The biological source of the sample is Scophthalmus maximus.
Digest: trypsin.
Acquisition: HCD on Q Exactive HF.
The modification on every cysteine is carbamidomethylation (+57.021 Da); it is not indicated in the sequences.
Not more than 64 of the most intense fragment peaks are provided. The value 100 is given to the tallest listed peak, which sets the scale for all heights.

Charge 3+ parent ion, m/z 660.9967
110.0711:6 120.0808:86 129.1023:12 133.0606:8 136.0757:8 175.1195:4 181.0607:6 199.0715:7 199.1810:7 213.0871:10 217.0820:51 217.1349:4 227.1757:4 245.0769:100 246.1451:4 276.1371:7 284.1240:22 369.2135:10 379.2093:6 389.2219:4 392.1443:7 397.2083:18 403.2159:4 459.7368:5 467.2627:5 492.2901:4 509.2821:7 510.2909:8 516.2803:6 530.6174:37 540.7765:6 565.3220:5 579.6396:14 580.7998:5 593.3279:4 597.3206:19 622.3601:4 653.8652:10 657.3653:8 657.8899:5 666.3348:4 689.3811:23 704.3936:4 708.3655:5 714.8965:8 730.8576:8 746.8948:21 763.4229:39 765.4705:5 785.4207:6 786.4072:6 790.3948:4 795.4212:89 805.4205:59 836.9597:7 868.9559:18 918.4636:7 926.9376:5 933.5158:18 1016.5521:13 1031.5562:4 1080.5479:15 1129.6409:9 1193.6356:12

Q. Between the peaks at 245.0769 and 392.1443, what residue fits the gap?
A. The gap is 147.0674, which matches phenylalanine (F), residue mass 147.0684.

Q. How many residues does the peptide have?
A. Peptide length = 17 residues.

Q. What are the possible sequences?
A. DEFPDAIIM[+15.9949]KPSEIFGR
P(correct): 99%

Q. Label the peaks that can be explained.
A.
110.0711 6 ?
120.0808 86 immonium F
129.1023 12 ?
133.0606 8 ?
136.0757 8 ?
175.1195 4 y1
181.0607 6 ?
199.0715 7 ?
199.1810 7 int(II-CO)
213.0871 10 int(PD)
217.0820 51 a2
217.1349 4 ?
227.1757 4 int(II)
245.0769 100 b2
246.1451 4 ?
276.1371 7 int(M[+15.9949]K)
284.1240 22 int(PDA)
369.2135 10 ?
379.2093 6 y3
389.2219 4 int(IM[+15.9949]K)
392.1443 7 b3
397.2083 18 int(PDAI)
403.2159 4 y7(2+)
459.7368 5 ?
467.2627 5 y8(2+)
492.2901 4 y4
509.2821 7 ?
510.2909 8 int(PDAII)
516.2803 6 ?
530.6174 37 y14(3+)
540.7765 6 y9(2+)
565.3220 5 y10-CH4SO(2+)
579.6396 14 y15(3+)
580.7998 5 ?
593.3279 4 ?
597.3206 19 y10(2+)
622.3601 4 ?
653.8652 10 y11(2+)
657.3653 8 ?
657.8899 5 ?
666.3348 4 ?
689.3811 23 y12(2+)
704.3936 4 ?
708.3655 5 y6
714.8965 8 y13-CH4SO(2+)
730.8576 8 ?
746.8948 21 y13(2+)
763.4229 39 y14-CH4SO(2+)
765.4705 5 ?
785.4207 6 ?
786.4072 6 ?
790.3948 4 ?
795.4212 89 y14(2+)
805.4205 59 y7
836.9597 7 y15-CH4SO(2+)
868.9559 18 y15(2+)
918.4636 7 ?
926.9376 5 ?
933.5158 18 y8
1016.5521 13 y9-CH4SO
1031.5562 4 ?
1080.5479 15 y9
1129.6409 9 y10-CH4SO
1193.6356 12 y10